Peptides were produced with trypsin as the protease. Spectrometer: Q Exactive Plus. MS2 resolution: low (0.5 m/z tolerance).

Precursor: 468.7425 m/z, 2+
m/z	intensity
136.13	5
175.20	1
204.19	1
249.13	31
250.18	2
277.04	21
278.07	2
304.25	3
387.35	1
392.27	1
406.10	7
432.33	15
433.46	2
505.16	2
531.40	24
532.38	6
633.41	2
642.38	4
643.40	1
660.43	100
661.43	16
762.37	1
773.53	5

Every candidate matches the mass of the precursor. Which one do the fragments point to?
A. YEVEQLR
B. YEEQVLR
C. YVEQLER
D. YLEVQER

Candidate D.

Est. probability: 99%
Peak annotations: 175.20 = y1 +R; 304.25 = y2 +E; 432.33 = y3 +Q; 531.40 = y4 +V; 660.43 = y5 +E; 773.53 = y6 +L; 277.04 = b2 +YL; 633.41 = b5 +EVQ; 642.38 = y5-H2O; 249.13 = a2; 433.46 = y3 M+1; 532.38 = y4 M+1; 661.43 = y5 M+1